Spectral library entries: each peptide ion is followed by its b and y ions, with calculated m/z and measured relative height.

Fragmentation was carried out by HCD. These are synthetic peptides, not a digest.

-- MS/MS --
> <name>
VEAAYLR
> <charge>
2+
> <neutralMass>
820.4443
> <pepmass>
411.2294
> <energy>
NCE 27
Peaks
175.119|6% (y1)
229.118|29% (b2)
288.203|5% (y2)
300.155|4% (b3)
451.266|9% (y3)
522.303|16% (y4)
593.341|100% (y5)
722.383|33% (y6)

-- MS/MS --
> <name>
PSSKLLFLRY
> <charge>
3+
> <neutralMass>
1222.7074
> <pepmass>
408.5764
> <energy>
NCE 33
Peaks
182.081|3% (y1)
185.092|7% (b2)
257.155|5% (b5^2)
272.124|5% (b3)
299.671|2% (y4^2)
313.697|2% (b6^2)
338.182|9% (y2)
400.219|13% (b4)
451.266|39% (y3)
476.803|5% (y7^2)
513.303|10% (b5)
520.319|2% (y8^2)
563.835|7% (y9^2)
598.335|100% (y4)
711.419|72% (y5)
824.503|43% (y6)
952.598|5% (y7)

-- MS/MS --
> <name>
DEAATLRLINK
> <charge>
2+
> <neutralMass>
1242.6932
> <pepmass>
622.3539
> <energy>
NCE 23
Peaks
147.113|27% (y1)
245.077|65% (b2)
261.156|66% (y2)
316.114|41% (b3)
374.240|13% (y3)
387.151|17% (b4)
429.282|7% (y7^2)
435.738|5% (b8^2)
464.801|15% (y8^2)
488.199|11% (b5)
500.319|100% (y9^2)
564.840|87% (y10^2)
643.425|15% (y5)
756.509|14% (y6)
757.384|12% (b7)
857.557|44% (y7)
870.468|16% (b8)
928.594|30% (y8)
983.552|90% (b9)
999.631|25% (y9)
1097.595|41% (b10)

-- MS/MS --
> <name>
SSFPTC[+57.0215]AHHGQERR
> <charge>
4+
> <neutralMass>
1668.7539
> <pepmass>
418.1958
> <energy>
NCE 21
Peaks
166.114|2% (y2^2)
175.071|7% (b2)
391.704|1% (y6^2)
417.863|5% (y10^3)
450.214|100% (y11^3)
460.234|2% (y7^2)
495.752|2% (y8^2)
499.237|39% (y12^3)
528.248|1% (y13^3)
575.768|6% (y9^2)
626.292|9% (y10^2)
674.818|7% (y11^2)

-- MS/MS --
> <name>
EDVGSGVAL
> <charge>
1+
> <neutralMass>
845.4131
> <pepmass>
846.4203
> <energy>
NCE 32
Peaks
203.139|56% (y2)
245.077|59% (b2)
344.145|24% (b3)
401.167|40% (b4)
488.199|36% (b5)
545.220|100% (b6)
644.289|60% (b7)
715.326|32% (b8)

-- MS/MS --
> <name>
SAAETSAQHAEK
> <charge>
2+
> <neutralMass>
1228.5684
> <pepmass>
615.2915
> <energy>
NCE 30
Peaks
147.113|19% (y1)
159.076|56% (b2)
230.114|44% (b3)
276.155|8% (y2)
347.193|11% (y3)
359.156|21% (b4)
436.217|15% (y8^2)
442.199|4% (b9^2)
460.204|4% (b5)
484.251|19% (y4)
500.738|20% (y9^2)
536.257|60% (y10^2)
571.775|44% (y11^2)
612.310|12% (y5)
683.347|25% (y6)
770.379|59% (y7)
871.427|100% (y8)
883.390|4% (b9)
954.428|8% (b10)
1000.469|39% (y9)
1071.506|36% (y10)
1083.470|7% (b11)

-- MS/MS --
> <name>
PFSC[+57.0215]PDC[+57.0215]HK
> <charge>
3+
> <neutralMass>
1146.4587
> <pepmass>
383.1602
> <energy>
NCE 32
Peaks
147.113|13% (y1)
222.605|12% (y3^2)
245.128|40% (b2)
284.172|44% (y2)
328.645|15% (y5^2)
332.160|24% (b3)
408.660|11% (y6^2)
444.202|44% (y3)
452.176|5% (y7^2)
492.191|12% (b4)
559.229|26% (y4)
656.282|100% (y5)
816.313|11% (y6)
903.345|14% (y7)

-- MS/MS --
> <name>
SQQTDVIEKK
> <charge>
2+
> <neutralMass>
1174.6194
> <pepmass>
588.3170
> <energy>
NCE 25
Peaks
147.113|17% (y1)
216.098|84% (b2)
275.208|29% (y2)
344.156|19% (b3)
404.250|13% (y3)
445.204|10% (b4)
480.772|24% (y8^2)
517.334|13% (y4)
544.801|11% (y9^2)
560.231|12% (b5)
616.403|18% (y5)
659.299|10% (b6)
731.430|22% (y6)
772.384|6% (b7)
832.477|53% (y7)
901.426|9% (b8)
960.536|100% (y8)
1029.521|2% (b9)

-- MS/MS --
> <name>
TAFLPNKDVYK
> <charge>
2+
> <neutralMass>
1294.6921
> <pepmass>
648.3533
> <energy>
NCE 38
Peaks
147.113|25% (y1)
173.092|100% (b2)
310.176|25% (y2)
320.160|67% (b3)
383.708|1% (y6^2)
409.245|14% (y3)
432.235|25% (y7^2)
433.245|3% (b4)
488.777|5% (y8^2)
524.271|24% (y4)
652.366|17% (y5)
766.409|18% (y6)
863.462|98% (y7)
887.462|9% (b8)
976.546|11% (y8)
986.531|4% (b9)
1123.615|3% (y9)

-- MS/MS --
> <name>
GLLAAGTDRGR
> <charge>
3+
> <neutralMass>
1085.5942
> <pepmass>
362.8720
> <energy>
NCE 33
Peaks
171.113|19% (b2)
175.119|23% (y1)
194.624|24% (y3^2)
232.140|9% (y2)
252.138|36% (y4^2)
284.197|6% (b3)
302.662|3% (y5^2)
331.172|15% (y6^2)
366.691|63% (y7^2)
388.242|8% (y3)
402.210|100% (y8^2)
458.752|53% (y9^2)
503.268|4% (y4)
515.294|1% (y10^2)
661.338|1% (y6)
732.375|1% (y7)

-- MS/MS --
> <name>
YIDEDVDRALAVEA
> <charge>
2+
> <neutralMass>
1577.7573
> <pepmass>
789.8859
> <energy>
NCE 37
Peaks
219.098|22% (y2)
277.155|45% (b2)
318.166|4% (y3)
392.182|27% (b3)
503.727|14% (b8^2)
521.224|4% (b4)
539.246|10% (b9^2)
636.251|4% (b5)
729.425|33% (y7)
844.452|18% (y8)
943.521|41% (y9)
1006.448|27% (b8)
1058.548|31% (y10)
1077.485|45% (b9)
1187.590|27% (y11)
1190.569|35% (b10)
1261.606|100% (b11)
1302.617|98% (y12)
1360.674|14% (b12)
1415.701|12% (y13)

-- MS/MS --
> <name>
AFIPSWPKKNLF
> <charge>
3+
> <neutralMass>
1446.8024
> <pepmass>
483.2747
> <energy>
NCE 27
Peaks
166.086|3% (y1)
219.113|23% (b2)
332.197|2% (b3)
466.771|4% (y7^2)
510.287|4% (y8^2)
558.814|100% (y9^2)
615.356|38% (y10^2)
688.890|3% (y11^2)
746.456|11% (y6)
932.535|3% (y7)
1019.567|3% (y8)
1116.620|2% (y9)

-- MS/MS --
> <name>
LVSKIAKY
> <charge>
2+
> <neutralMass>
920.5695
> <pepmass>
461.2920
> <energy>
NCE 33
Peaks
182.081|70% (y1)
213.160|35% (b2)
300.192|4% (b3)
310.176|49% (y2)
311.700|3% (y5^2)
355.216|18% (y6^2)
370.755|9% (b7^2)
381.213|27% (y3)
404.750|17% (y7^2)
428.287|17% (b4)
494.297|22% (y4)
541.371|13% (b5)
612.408|15% (b6)
622.392|11% (y5)
709.424|100% (y6)
740.503|9% (b7)
808.493|23% (y7)

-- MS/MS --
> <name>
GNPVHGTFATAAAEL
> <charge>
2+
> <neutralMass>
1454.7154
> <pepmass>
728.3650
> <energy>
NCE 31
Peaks
132.102|33% (y1)
172.072|12% (b2)
261.145|39% (y2)
269.124|8% (b3)
332.182|22% (y3)
368.193|12% (b4)
403.219|14% (y4)
441.217|14% (b9^2)
491.741|41% (b10^2)
505.252|49% (b5)
527.259|92% (b11^2)
544.772|10% (y11^2)
562.778|100% (b12^2)
598.296|18% (b13^2)
662.818|18% (b14^2)
663.321|25% (b7)
699.854|12% (y14^2)
793.409|27% (y8)
810.389|24% (b8)
881.426|45% (b9)
982.474|37% (b10)
1053.511|57% (b11)
1124.548|90% (b12)
1195.585|63% (b13)
1324.628|12% (b14)